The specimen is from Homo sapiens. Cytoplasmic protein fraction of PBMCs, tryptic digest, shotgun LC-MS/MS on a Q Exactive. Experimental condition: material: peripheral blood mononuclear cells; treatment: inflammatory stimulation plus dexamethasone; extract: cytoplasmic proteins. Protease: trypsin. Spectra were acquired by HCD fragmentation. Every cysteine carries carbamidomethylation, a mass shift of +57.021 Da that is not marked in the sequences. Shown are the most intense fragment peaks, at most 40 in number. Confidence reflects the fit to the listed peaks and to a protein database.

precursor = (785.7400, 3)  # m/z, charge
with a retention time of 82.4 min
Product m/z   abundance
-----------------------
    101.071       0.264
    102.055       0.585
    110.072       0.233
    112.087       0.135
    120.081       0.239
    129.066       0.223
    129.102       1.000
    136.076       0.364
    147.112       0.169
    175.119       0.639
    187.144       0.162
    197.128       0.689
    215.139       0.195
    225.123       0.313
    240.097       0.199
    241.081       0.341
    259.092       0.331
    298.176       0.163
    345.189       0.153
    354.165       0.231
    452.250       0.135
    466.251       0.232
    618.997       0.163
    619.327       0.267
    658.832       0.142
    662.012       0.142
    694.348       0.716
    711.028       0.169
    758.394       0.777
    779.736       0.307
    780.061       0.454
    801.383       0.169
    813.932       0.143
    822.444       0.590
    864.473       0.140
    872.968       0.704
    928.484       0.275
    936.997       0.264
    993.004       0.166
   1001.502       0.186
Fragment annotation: 175.119 = y1 +R, 345.189 = y5²⁺, 466.251 = y7²⁺ +LE, 658.832 = y10²⁺ +QQE, 694.348 = y11²⁺ +A, 758.394 = y12²⁺ +K, 822.444 = y13²⁺ +K, 872.968 = y14²⁺ +T, 936.997 = y15²⁺ +Q, 711.028 = y17³⁺ +EE, 225.123 = b2 +[-17.0265]-QI, 354.165 = b3 +E, 801.383 = y6-NH3, 813.932 = y13-NH3²⁺, 928.484 = y15-NH3²⁺, 993.004 = y16-NH3²⁺, 197.128 = a2, 779.736 = precursor-H2O³⁺, 780.061 = precursor-NH3³⁺, 241.081 = internal EE-H2O, 259.092 = internal EE, 101.071 = immonium Q, 102.055 = immonium E, 112.087 = immonium R-NH3
Peptide call: [-17.0265]-QIEEQTKKAQQELEEQTRR
Certainty: 0.90
Not ruled out: none in contention
Mods: cyclisation to pyroglutamate on the N-terminus
Error: +6.6 ppm
Bond coverage: 11 of 18
Source protein: Moesin (MSN, P26038)
Protein positions: 353-371
Neutral mass: 2354.198 Da
Order taken from the database: Q1-I2, Q10-E12, L13-E14, E15-R18